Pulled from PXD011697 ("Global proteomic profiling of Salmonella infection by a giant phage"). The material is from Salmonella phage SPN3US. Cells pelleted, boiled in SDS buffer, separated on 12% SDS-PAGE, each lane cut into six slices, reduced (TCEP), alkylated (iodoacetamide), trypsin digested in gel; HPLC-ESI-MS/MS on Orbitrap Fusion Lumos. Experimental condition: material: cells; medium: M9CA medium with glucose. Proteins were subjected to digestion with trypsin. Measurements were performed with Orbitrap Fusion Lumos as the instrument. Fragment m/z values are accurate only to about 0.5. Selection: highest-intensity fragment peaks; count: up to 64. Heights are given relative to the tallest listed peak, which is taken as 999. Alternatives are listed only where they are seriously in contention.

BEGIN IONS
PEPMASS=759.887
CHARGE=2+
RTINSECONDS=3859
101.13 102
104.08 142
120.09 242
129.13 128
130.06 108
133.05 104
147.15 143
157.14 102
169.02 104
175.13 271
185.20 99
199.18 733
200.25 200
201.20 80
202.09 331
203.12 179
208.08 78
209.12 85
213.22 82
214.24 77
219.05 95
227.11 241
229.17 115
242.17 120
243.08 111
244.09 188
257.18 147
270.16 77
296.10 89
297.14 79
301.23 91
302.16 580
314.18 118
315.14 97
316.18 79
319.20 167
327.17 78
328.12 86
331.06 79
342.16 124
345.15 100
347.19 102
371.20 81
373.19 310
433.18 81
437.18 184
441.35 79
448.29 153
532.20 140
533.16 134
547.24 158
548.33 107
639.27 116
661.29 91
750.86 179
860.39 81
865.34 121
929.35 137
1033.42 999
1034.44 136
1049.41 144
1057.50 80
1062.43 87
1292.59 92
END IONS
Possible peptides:
#1 GLMAIPAPESDYVR [high]
Calculated monoisotopic mass: 1517.7548 Da | Intensity explained: 35% | Bond coverage: 7 of 13 | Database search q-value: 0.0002 | Observed mass: 1517.759 Da
Annotated peaks:
imm M	104.08
y1-H2O	157.14
y1	175.13
y2-NH3	257.18
b3	302.16
a4	345.15
b4	373.19
y7²⁺	433.18
y3	437.18
y5	639.27
p-H2O²⁺	750.86
y7	865.34
y9	1033.42
y9 iso1	1034.44